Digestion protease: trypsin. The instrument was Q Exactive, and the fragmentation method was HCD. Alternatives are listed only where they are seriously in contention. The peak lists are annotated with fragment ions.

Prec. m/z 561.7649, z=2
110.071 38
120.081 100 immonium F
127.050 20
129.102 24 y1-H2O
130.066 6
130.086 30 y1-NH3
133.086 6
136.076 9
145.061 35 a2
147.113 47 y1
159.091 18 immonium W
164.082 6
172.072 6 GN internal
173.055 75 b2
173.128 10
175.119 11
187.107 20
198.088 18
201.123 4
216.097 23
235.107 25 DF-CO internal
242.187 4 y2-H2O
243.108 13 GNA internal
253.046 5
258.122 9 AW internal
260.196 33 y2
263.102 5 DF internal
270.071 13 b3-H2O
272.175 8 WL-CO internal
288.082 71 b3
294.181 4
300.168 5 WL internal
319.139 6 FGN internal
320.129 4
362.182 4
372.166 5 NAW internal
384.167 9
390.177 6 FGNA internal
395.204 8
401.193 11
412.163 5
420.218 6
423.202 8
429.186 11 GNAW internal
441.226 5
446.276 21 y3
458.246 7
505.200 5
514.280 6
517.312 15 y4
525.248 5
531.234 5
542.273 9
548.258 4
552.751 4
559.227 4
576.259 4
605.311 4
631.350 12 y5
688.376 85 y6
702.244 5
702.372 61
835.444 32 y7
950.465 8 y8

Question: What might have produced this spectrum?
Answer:
#1 DGDFGNAWLK, secure

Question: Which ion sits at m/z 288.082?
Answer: The peak at m/z 288.082 is b3: the first 3 residues (DGD), charge 1+.